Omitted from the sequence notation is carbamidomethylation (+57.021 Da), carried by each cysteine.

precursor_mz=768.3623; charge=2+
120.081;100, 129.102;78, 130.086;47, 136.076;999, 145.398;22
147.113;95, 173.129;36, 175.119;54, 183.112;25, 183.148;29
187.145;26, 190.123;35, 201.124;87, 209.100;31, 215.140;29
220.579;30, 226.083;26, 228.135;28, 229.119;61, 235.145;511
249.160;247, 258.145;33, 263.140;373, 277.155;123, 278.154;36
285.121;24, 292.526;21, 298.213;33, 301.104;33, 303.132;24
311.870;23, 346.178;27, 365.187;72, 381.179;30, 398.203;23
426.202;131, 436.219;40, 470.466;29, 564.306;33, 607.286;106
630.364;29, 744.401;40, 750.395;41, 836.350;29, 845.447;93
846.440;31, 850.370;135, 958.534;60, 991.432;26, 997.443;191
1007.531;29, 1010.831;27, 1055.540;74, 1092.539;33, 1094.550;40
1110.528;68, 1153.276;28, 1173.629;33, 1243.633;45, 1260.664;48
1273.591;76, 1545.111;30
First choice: YVYLFNEGNASMK
Probability: 99%
Mods: none
Molecular formula: C70H102N16O21S
Monoisotopic mass: 1534.7126 Da
Error: -1.7 ppm
Bonds covered: 9 of 12
Measured neutral mass: 1534.710 Da
Order taken from the database: Y1-V2, N6-E7, G8-N9
Fragment assignments:
136.076  Y immonium
235.145  a2
263.140  b2
249.160  int YL-CO
997.443  y9
850.370  y8
426.202  b3
277.155  int YL
607.286  y6
120.081  F immonium
147.113  y1
129.102  y1-H2O
1273.591  y11
365.187  y3
1110.528  y10
130.086  y1-NH3
436.219  y4
278.154  y2
398.203  a3

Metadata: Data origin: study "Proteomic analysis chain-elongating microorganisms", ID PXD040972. Recorded for this sample: organism: Clostridium kluyveri-dominated enrichment culture; material: cell pellet; medium: mineral medium. The proteins underwent trypsin digestion. Recorded with HCD fragmentation (instrument: Q Exactive).